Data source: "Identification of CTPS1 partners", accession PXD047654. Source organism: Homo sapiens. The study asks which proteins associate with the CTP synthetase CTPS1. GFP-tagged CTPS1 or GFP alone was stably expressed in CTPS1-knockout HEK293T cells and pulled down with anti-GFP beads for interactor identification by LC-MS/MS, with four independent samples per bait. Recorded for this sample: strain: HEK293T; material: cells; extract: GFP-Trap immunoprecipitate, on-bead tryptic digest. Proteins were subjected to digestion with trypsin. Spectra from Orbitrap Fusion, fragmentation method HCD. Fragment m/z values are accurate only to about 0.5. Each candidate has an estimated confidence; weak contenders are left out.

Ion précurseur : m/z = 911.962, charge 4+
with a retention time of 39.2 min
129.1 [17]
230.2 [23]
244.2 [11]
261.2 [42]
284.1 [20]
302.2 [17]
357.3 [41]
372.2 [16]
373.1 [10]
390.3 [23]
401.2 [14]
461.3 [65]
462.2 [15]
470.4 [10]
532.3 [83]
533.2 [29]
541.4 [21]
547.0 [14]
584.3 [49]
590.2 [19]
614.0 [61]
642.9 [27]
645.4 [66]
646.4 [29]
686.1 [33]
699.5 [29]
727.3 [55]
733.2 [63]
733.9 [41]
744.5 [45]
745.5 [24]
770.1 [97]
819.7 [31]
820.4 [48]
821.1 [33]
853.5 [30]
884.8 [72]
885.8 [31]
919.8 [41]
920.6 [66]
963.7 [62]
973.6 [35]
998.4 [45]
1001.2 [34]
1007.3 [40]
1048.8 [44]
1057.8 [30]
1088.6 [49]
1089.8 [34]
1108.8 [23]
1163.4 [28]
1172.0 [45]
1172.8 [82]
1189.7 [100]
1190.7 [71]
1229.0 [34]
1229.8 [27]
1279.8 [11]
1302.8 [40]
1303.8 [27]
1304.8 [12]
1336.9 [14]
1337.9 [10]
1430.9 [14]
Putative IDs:
1. ATEVSKTPEAREAPATQASSTTQLTDTQVLAAENK 0.99
Modified residues: none; Molecular formula: C151H254N44O60; Backbone bonds with an ion: 21 of 34; Protein: Melanoma-associated antigen D2 (MAGED2, Q9UNF1); Location: 66-100; Protein's organism: Homo sapiens; Order taken from the database: A1-E3, S5-A13, P14-A15, T27-Q28, N34-K35
Identified fragments: 1189.7 is y11, 770.1 is b15++, 532.3 is y5, 884.8 is b17++, 1190.7 is y11 isotope, 645.4 is y6, 461.3 is y4, 963.7 is b19++, 614.0 is b18+++, 1088.6 is y10, 820.4 is b16++, 1172.0 is b23++, 744.5 is y7, 261.2 is y2, 1007.3 is b20++, 1302.8 is y12, 973.6 is y9, 1229.0 is b24++, 1001.2 is b29+++, 686.1 is b13++, 819.7 is b24+++, 1057.8 is b21++, 853.5 is b25+++, 533.2 is y5 isotope, 646.4 is y6 isotope, 1163.4 is b23-H2O++, 1303.8 is y12 isotope, 642.9 is b19+++ or y12-H2O++, 745.5 is y7 isotope, 390.3 is y3, 284.1 is b3-H2O, 590.2 is b17+++, 302.2 is b3, 129.1 is y1-H2O, 372.2 is y3-H2O, 462.2 is y4 isotope, 1336.9 is b26++, 401.2 is b4, 1430.9 is y13, 244.2 is y2-NH3, 470.4 is b5-H2O